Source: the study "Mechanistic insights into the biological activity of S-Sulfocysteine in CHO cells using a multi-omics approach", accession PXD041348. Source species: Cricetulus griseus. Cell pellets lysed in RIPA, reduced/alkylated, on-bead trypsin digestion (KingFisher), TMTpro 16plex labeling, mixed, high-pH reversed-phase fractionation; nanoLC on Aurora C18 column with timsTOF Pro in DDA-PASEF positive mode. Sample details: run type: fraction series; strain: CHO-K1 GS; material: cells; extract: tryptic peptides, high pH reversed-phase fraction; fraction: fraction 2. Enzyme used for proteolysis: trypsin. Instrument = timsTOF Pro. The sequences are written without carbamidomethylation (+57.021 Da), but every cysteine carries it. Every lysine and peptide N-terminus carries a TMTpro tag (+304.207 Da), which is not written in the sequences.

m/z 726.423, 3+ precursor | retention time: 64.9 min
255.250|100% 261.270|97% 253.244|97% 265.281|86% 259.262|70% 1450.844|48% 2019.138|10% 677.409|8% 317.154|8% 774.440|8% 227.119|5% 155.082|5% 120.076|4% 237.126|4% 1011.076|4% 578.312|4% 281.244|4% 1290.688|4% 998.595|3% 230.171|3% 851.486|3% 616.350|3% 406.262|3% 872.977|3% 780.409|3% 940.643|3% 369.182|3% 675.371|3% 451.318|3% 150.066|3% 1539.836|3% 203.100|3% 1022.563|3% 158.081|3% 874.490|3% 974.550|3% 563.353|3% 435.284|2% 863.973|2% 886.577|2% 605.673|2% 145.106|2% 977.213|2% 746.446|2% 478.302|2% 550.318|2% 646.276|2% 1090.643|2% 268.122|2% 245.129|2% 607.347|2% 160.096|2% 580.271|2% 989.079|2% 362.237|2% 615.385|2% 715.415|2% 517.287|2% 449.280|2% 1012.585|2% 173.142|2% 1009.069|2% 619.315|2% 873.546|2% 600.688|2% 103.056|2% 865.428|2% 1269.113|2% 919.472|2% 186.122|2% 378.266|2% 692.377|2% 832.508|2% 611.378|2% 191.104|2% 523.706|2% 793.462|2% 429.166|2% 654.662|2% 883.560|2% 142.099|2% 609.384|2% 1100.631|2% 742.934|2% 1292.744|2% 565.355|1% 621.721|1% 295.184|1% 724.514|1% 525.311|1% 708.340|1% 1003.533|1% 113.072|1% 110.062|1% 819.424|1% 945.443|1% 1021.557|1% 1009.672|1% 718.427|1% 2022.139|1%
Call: TAESSAVADTGKK
Probability correct: 90%
Molecular formula: C75[13C]21H164N18[15N]6O31
Bond coverage: 5 of 12
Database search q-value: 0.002
Measured neutral mass: 2176.247 Da
Identified fragments:
ion	m/z
y(1)	451.318
y(3)	940.643
b(1)	406.262
b(5)	780.409
b(8)	1021.557
b(12)++	863.973
b(4)-H2O	675.371
b(8)-H2O	1003.533
a(1)	378.266